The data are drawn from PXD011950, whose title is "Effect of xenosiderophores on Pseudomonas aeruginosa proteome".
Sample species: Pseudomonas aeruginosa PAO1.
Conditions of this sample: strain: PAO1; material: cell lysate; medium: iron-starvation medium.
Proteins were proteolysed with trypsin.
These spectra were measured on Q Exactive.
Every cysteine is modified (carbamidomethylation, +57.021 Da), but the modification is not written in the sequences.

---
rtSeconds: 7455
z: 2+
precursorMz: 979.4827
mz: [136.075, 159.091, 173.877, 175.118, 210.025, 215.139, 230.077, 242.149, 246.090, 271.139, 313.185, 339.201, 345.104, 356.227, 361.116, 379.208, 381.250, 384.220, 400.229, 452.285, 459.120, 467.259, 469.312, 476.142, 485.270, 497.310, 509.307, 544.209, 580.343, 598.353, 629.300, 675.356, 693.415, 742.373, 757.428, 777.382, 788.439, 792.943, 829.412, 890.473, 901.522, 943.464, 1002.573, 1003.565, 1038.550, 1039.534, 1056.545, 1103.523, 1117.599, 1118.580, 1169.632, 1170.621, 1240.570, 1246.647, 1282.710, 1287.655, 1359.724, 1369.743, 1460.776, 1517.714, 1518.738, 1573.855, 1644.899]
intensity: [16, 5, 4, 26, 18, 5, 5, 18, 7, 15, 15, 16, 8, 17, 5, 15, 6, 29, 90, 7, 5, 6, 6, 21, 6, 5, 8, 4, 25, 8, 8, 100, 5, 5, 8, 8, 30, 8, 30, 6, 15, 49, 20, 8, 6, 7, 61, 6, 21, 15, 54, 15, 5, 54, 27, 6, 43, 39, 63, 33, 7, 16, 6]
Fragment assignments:
175.12	y1
400.23	y3
629.30	y5
742.37	y6
829.41	y7
943.46	y8
1056.55	y9
1169.63	y10
1282.71	y11
1369.74	y12
246.09	b2
361.12	b3
476.14	b4
459.12	b4-NH3
345.10	internal-NDD
First choice: MNDDLSLLLNSLNDPQR [secure, 99%]
Elemental formula: C81H136N24O30S; Theoretical neutral mass: 1956.9575 Da; Precursor error: -3.4 ppm; Intensity explained: 36%; Organism: Pseudomonas aeruginosa; Order not shown by the fragments: M1-N2, N13-D14, P15-Q16
Probable co-eluting peptide: AGIAALTIEDTLLPAQFGR, 2+, precursor 979.05. Ions: b3 242.15, b4 313.19, y3 379.21, b5 384.22, b6 497.31, b7 598.35, y6 675.36, y7 788.44, y8 901.52, y9 1002.57, y10 1117.60, y11 1246.65, y12 1359.72, y13 1460.78, y14 1573.86, y15 1644.90